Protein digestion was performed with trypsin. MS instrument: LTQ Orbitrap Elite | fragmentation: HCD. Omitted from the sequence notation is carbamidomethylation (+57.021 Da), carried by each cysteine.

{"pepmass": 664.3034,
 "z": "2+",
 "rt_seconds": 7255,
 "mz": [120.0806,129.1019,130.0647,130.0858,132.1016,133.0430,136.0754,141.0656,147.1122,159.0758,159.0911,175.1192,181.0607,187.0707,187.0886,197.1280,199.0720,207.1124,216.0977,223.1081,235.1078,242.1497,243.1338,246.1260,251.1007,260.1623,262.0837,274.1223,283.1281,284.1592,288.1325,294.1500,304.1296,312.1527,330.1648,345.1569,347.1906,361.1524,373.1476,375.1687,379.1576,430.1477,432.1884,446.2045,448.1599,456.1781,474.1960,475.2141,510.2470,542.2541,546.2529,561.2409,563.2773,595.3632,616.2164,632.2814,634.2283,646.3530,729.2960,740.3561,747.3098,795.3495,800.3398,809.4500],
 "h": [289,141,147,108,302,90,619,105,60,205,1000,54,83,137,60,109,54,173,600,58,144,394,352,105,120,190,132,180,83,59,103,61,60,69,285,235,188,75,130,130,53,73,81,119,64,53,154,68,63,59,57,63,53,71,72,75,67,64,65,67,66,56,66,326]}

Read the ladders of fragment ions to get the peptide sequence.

Neutral precursor mass: 1326.592 Da, from m/z 664.3034 at charge 2+.

Reading the y ions from the C-terminus, with water plus a proton (19.018) as the start:
y1 132.1016: +113.0838 = L/I
y2 260.1623: +128.0607 = Q
y3 347.1906: +87.0283 = S
y4 510.2470: +163.0564 = Y
From: last y ion; to: whole peptide (MH+); difference: 817.35 = a stretch of undetermined residues

Start at 1.007 (a proton) and follow the b series from the N-terminus:
b(n) 187.0707: +186.0634 = perhaps W, or A + D, or E + G (order unknown)
b(n) 373.1476: +186.0769 = W
b(n) 474.1960: +101.0484 = T
b(n) 634.2283: +160.0323 = C(+57.02)
b(n) 747.3098: +113.0815 = L/I

The complement of y 510.2470 lies 71.05 from b 747.3098: A

Sequence with mass gaps: <186.0634>WTCLAYSQL. L stands for leucine or isoleucine, which have the same mass.

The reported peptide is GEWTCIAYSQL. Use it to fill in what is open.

- GE: calculated 186.064, observed 186.0634
Its calculated mass is 1326.591 Da, and the precursor gives 1326.592.

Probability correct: 0.99
Fragment assignments: y1 = 132.10; C(cam) immonium = 133.04; Y immonium = 136.08; a2 = 159.08; W immonium = 159.09; b2 = 187.07; int AY-CO = 207.11; int SQ = 216.10; int YS-CO = 223.11; int AY = 235.11; y2-H2O = 242.15; y2-NH3 = 243.13; int CI-CO = 246.13; int YS = 251.10; y2 = 260.16; int TC = 262.08; int CI = 274.12; int WT = 288.13; y3-NH3 = 330.16; a3 = 345.16; y3 = 347.19; b3 = 373.15; int TCI = 375.17; int YSQ = 379.16; a4 = 446.20; int WTC = 448.16; b4 = 474.20; y4 = 510.25; y5-H2O = 563.28; b5-H2O = 616.22; b5 = 634.23; b6-H2O = 729.30; b6 = 747.31; b7-H2O = 800.34